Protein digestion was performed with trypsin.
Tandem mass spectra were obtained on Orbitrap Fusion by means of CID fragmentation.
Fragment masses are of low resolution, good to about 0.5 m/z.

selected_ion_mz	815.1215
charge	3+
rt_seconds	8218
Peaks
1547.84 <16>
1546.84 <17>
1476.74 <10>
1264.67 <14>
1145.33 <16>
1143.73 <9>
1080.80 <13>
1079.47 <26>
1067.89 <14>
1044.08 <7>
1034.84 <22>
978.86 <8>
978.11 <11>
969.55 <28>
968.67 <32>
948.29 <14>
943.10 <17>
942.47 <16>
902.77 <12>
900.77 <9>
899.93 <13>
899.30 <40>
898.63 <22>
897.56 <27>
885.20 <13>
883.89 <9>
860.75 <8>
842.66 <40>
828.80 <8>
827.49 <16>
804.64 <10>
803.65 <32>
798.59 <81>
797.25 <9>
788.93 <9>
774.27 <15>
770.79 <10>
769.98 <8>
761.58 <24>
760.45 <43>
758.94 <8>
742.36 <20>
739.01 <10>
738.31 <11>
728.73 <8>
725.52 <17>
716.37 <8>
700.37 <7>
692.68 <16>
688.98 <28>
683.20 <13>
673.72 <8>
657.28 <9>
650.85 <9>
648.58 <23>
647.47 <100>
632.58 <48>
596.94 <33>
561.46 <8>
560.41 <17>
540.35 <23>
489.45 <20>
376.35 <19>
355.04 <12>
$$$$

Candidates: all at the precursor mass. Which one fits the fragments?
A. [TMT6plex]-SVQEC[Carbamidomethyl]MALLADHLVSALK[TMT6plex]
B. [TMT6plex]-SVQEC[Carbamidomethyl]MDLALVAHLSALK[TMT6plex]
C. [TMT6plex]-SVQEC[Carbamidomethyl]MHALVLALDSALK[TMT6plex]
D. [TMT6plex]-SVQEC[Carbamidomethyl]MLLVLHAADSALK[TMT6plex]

[TMT6plex]-SVQEC[Carbamidomethyl]MDLALVAHLSALK[TMT6plex], choice B. Matched b and y ions stand at 10 for A, 17 for B, 10 for C and 10 for D.

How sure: almost certain, 99%
Interpreted peaks: 376.35 [y1], 489.45 [y2], 560.41 [y3], 561.46 [y3 M+1], 596.94 [b8++], 632.58 [b9++], 647.47 [y4], 648.58 [y4 M+1], 683.20 [y11++], 688.98 [b10++], 738.31 [b11++], 760.45 [y5], 761.58 [y5 M+1], 774.27 [b12++], 842.66 [b13++], 897.56 [y6], 899.30 [b14++], 942.47 [b15++], 968.67 [y7], 978.11 [b16++], 1034.84 [b17++], 1079.47 [b7], 1546.84 [b12], 1547.84 [b12 M+1]